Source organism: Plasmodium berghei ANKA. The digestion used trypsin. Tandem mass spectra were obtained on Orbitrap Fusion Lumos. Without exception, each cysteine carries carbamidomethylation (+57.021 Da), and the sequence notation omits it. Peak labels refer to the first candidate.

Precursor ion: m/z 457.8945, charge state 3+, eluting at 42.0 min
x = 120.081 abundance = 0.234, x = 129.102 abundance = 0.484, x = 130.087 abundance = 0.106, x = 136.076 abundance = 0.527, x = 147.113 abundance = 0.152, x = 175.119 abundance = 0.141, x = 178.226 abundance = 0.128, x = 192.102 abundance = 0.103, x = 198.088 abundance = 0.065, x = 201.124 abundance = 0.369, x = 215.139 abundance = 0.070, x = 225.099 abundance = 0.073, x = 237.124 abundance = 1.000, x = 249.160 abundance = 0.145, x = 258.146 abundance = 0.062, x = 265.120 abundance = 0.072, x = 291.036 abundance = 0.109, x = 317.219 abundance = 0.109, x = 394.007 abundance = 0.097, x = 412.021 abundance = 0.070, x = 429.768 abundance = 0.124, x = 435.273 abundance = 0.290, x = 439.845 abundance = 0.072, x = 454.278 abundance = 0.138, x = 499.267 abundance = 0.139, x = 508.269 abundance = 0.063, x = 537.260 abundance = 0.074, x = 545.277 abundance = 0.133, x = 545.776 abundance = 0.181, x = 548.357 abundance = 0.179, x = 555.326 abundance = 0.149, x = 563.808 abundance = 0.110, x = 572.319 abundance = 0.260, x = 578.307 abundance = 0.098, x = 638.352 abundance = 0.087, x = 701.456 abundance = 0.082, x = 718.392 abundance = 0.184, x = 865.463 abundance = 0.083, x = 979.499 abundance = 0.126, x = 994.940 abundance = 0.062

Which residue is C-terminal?
K, lysine.

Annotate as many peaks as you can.
147.113 -> y1 +K; 317.219 -> y3 +GL; 454.278 -> y4 +H; 555.326 -> y5 +T; 718.392 -> y6 +Y; 865.463 -> y7 +F; 979.499 -> y8 +N; 265.120 -> b2 +TY; 129.102 -> y1-H2O; 130.087 -> y1-NH3; 545.277 -> y9-H2O^2+; 545.776 -> y9-NH3^2+; 237.124 -> a2; 120.081 -> immonium F; 136.076 -> immonium Y

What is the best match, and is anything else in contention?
{"TYQNFYTHGLK": "99%"}

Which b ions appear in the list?
b2.

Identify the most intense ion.
The identity of the m/z 237.124 peak is a2: the first 2 residues (TY), charge 1+, minus CO.

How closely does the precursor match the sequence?
The calculated value is m/z 457.8946, and the resulting error is -0.2 ppm.